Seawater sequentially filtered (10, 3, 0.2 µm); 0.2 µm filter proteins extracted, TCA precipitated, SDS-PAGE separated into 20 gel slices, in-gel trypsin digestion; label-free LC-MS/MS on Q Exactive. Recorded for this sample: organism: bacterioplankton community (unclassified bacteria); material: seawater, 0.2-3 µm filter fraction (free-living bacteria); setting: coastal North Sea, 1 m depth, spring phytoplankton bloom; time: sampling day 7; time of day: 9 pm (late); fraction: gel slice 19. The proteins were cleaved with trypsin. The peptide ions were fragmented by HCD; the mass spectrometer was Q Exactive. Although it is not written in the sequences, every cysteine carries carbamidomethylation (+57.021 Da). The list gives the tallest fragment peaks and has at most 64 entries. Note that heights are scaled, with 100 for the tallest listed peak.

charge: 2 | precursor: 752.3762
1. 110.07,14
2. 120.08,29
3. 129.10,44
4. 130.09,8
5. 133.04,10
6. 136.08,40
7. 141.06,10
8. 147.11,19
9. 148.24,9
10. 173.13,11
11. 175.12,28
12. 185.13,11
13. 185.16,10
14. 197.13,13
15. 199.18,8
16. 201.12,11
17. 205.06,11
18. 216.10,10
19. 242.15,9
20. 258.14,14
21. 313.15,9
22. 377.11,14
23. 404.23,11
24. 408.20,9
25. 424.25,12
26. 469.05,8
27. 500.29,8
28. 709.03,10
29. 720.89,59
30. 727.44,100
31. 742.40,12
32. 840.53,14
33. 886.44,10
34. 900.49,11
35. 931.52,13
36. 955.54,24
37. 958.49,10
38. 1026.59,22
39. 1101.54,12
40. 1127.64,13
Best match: M[Oxidation]GGDTADIPLLTQR (almost certain, 99%)
Modifications: oxidation on M1
Theoretical neutral mass: 1502.7399 Da
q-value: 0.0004
Labelled peaks:
1. 110.07,14 [unassigned]
2. 120.08,29 [unassigned]
3. 129.10,44 [unassigned]
4. 130.09,8 [unassigned]
5. 133.04,10 [unassigned]
6. 136.08,40 [unassigned]
7. 141.06,10 [b2-64]
8. 147.11,19 [unassigned]
9. 148.24,9 [unassigned]
10. 173.13,11 [unassigned]
11. 175.12,28 [y1]
12. 185.13,11 [unassigned]
13. 185.16,10 [unassigned]
14. 197.13,13 [unassigned]
15. 199.18,8 [unassigned]
16. 201.12,11 [unassigned]
17. 205.06,11 [b2]
18. 216.10,10 [unassigned]
19. 242.15,9 [unassigned]
20. 258.14,14 [unassigned]
21. 313.15,9 [unassigned]
22. 377.11,14 [b4]
23. 404.23,11 [y3]
24. 408.20,9 [unassigned]
25. 424.25,12 [unassigned]
26. 469.05,8 [unassigned]
27. 500.29,8 [unassigned]
28. 709.03,10 [unassigned]
29. 720.89,59 [unassigned]
30. 727.44,100 [y6]
31. 742.40,12 [unassigned]
32. 840.53,14 [y7]
33. 886.44,10 [unassigned]
34. 900.49,11 [unassigned]
35. 931.52,13 [unassigned]
36. 955.54,24 [y8]
37. 958.49,10 [unassigned]
38. 1026.59,22 [y9]
39. 1101.54,12 [unassigned]
40. 1127.64,13 [y10]